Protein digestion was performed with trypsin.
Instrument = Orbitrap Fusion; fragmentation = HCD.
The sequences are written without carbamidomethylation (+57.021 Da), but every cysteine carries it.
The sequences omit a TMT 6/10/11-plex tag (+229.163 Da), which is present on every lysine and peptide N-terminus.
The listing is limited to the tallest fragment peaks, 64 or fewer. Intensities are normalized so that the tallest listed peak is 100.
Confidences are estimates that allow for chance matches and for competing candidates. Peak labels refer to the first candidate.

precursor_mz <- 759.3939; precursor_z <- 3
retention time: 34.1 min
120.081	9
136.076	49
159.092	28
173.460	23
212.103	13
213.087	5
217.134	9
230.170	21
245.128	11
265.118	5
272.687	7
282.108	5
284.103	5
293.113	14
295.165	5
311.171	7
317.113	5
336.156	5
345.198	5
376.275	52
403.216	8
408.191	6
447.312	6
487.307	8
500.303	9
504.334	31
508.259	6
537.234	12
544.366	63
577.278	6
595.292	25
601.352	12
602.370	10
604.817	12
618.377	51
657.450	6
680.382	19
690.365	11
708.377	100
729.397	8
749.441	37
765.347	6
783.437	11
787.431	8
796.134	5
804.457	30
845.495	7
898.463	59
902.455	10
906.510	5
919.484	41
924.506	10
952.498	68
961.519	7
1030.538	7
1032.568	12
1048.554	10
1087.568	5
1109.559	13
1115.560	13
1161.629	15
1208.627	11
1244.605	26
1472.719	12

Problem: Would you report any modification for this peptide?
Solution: None to report.

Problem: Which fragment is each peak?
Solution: 708.377 (b4), 952.498 (b6), 376.275 (y1), 618.377 (y3), 136.076 (imm(Y)), 919.484 (y5), 504.334 (y2), 804.457 (y4), 159.092 (imm(W)), 1244.605 (b8), 595.292 (b3), 230.170 (tag ion), 680.382 (a4), 293.113 (internal YE), 1115.560 (b7), 1472.719 (b10), 1032.568 (y6), 601.352 (y3-NH3), 537.234 (internal PFYE), 690.365 (b4-H2O), 245.128 (internal PF), 902.455 (y5-NH3), 924.506 (a6), 120.081 (imm(F)), 217.134 (internal PF-CO), 487.307 (y2-NH3), 408.191 (internal PFY), 765.347 (internal PFYEID), 577.278 (b3-H2O), 508.259 (b2), 265.118 (internal YE-CO), 1087.568 (a7), 345.198 (b1)

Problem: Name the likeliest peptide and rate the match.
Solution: DYSLPFYEIDWNQK - 99%

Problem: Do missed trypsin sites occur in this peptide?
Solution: No site was missed.

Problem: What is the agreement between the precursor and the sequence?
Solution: The theoretical value, m/z 759.3928, yields a relative error of +1.4 ppm.

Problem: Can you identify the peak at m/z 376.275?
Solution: The peak at m/z 376.275 is the ion y1, which here means the last residue (K), charge 1+.

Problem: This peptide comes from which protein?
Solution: Protein SPMIP3 (SPMIP3, Q5SVJ3), residues 100 to 113.